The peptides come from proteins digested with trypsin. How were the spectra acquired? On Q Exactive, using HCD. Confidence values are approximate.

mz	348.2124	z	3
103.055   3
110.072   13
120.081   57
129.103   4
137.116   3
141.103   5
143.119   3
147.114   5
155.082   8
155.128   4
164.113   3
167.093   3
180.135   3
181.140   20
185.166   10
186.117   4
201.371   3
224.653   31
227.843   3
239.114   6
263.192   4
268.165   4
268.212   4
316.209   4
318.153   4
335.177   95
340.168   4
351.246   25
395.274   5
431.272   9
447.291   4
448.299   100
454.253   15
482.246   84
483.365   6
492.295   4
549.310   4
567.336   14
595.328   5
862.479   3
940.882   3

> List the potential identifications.
R[+6.0201]GDFIPGLR[+6.0201], near certain, 99%

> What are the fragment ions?
y_1	181.14
y_3	351.25
y_4	448.30
y_4^2	224.65
b_3	335.18
b_4	482.25
b_5	595.33
y_1-NH3	164.11
y_4-NH3	431.27
b_3-NH3	318.15
a_4	454.25
a_5	567.34
int. PG	155.08
int. IPG	268.17
imm. F	120.08

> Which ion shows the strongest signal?
The annotation at m/z 448.299 is y_4, which stands for the last 4 residues (PGLR), charge 1+.